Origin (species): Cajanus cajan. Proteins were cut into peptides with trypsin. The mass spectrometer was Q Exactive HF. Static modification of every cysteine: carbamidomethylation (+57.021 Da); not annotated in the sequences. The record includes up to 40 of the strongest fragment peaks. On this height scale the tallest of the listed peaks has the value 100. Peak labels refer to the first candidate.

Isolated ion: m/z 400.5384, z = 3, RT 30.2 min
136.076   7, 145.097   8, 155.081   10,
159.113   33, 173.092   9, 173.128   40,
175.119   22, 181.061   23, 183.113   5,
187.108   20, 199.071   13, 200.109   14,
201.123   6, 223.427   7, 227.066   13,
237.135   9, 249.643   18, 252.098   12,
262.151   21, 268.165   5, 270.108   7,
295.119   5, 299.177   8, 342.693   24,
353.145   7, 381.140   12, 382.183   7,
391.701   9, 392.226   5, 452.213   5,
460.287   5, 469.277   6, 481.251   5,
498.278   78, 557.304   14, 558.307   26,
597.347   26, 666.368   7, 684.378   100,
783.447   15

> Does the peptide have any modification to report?
No modification to report.

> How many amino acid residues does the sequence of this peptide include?
It contains 11 residues.

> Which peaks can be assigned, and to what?
internal AT-CO 145.097 | internal AT-H2O 155.081 | internal VS-CO 159.113 | internal AT 173.092 | internal TV-CO 173.128 | y1 175.119 | internal TV-H2O 183.113 | internal VS 187.108 | y3(2+) 200.109 | internal TV 201.123 | b2-H2O 227.066 | internal VH 237.135 | y4(2+) 249.643 | y2 262.151 | y5(2+) 299.177 | y6(2+) 342.693 | y3-NH3 382.183 | y7(2+) 392.226 | y4-NH3 481.251 | y4 498.278 | y5 597.347 | y6-H2O 666.368 | y6 684.378 | y7 783.447

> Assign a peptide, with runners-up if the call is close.
EDATVSVVHSR (confidence 99%)

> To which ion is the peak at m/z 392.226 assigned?
Assignment for m/z 392.226: y7(2+), i.e. the last 7 residues (VSVVHSR), charge 2+.

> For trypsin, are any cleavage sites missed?
None present.

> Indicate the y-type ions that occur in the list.
y1, y2, y3, y4, y5, y6 and y7.